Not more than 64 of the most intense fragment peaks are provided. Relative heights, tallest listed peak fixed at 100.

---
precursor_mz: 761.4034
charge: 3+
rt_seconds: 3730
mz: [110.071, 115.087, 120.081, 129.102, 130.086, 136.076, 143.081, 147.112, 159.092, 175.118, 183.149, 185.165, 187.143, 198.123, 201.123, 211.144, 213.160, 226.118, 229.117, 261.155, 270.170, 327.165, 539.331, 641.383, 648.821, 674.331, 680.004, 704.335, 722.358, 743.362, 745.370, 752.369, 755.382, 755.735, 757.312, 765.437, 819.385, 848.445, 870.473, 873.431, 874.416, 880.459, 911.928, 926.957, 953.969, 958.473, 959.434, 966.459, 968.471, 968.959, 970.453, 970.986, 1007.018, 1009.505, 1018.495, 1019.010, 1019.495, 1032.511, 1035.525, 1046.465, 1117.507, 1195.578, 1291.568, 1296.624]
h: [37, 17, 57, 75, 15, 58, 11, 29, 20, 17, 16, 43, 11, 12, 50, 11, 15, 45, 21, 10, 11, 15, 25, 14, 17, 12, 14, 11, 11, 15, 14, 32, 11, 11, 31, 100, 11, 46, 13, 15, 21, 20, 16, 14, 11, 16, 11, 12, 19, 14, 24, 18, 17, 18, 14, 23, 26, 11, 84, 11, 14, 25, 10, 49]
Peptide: VIGPGYPIRALVGDEAELPC(cam)R
ID confidence: 90%
Calculated mass: 2281.1889 Da; Precursor mass error: -0.2 ppm; Share of listed intensity explained: 24%; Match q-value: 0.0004; Residues the ladder does not order: V1-I2, G5-Y6, P7-V12, G13-D14, E17-C20
Peak labels:
1035.525,y19++
136.076,immonium Y
848.445,y15++
185.165,a2
874.416,y7
175.118,y1
1007.018,y18++
958.473,y17++
213.160,b2
745.370,y6
674.331,y5
1046.465,y9
755.735,parent-NH3+++

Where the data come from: Organisms in this study: Homo sapiens and Mus musculus. Experimental condition: strain: C57BL/6; material: cerebellum; genotype: Sacs knockout; extract: whole tissue lysate (8 M urea); method: Orbitrap Exploris 480. Proteolysis: trypsin. Note that fragmentation was by HCD.